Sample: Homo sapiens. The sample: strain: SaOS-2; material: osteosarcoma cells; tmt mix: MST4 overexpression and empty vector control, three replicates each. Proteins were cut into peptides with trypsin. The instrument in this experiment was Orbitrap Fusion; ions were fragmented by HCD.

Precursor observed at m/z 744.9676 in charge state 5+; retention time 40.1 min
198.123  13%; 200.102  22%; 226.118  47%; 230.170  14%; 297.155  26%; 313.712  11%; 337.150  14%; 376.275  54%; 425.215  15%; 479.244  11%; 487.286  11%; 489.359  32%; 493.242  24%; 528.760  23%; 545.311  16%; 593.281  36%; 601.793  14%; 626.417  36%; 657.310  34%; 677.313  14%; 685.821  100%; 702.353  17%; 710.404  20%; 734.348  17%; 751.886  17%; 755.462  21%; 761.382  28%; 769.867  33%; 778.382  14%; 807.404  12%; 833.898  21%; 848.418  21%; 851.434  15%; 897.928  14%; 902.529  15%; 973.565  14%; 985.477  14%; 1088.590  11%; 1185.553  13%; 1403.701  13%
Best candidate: [TMT6plex]-TVDTDSHAEQGPAQQPQAQVEDADAFEHIK[TMT6plex] [99%]
Elemental formula: C153[13C]8H248N42[15N]2O57 | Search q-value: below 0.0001 | Protein's organism: Homo sapiens | Residues whose order the peaks leave open: T1-D3, T4-D5, P16-Q17, A18-Q19, E21-A23
Assigned peaks:
ion	m/z
internal-QP-CO	198.123
internal-AQ	200.102
internal-QP	226.118
intact tag	230.170
internal-PAQ	297.155
y3^2	313.712
y1	376.275
internal-PAQQ	425.215
y6^2	487.286
y2	489.359
b7^2	493.242
b8^2	528.760
b3	545.311
b9^2	593.281
y3	626.417
b10^2	657.310
b11-NH3^2	677.313
b11^2	685.821
y10^2	702.353
b12^2	734.348
y11^2	751.886
y4	755.462
b5	761.382
b13^2	769.867
y12-NH3^2	807.404
b14^2	833.898
b6	848.418
y13^2	851.434
b15^2	897.928
y5	902.529
y6	973.565
b7	985.477
y7	1088.590
b9	1185.553
y10	1403.701